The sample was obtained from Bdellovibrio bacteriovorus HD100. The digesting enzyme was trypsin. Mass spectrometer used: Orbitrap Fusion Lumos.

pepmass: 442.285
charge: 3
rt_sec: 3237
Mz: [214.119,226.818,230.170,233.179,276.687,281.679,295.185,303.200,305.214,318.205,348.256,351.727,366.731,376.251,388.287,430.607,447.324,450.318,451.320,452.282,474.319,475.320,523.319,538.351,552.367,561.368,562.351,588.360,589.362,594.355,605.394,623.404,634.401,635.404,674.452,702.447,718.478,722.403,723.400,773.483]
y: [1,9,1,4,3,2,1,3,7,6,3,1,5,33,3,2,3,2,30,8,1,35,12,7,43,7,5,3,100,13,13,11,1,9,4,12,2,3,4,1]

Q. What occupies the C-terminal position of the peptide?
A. K, that is, lysine.

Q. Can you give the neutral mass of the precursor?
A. It is 1323.833 Da, since (m/z − 1.00728) × 3 gives that value.

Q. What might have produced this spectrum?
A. [TMTpro]-AVNLATK[TMTpro] (99%)

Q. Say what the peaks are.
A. 214.119 is int. VN | 276.687 is y2^2 | 303.200 is y3-18^2 | 305.214 is tag ion | 348.256 is a1 | 376.251 is b1 | 447.324 is a2 | 451.320 is y1 | 475.320 is b2 | 552.367 is y2 | 561.368 is a3 | 589.362 is b3 | 605.394 is y3-18 | 623.404 is y3 | 674.452 is a4 | 702.447 is b4 | 718.478 is y4-18 | 773.483 is b5

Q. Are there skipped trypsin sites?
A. Missed cleavages: none.

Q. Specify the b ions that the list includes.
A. b1, b2, b3, b4 and b5.

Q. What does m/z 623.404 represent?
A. Identity of m/z 623.404: y3 - the last 3 residues (ATK), charge 1+.

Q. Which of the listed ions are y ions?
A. y1, y2 and y3.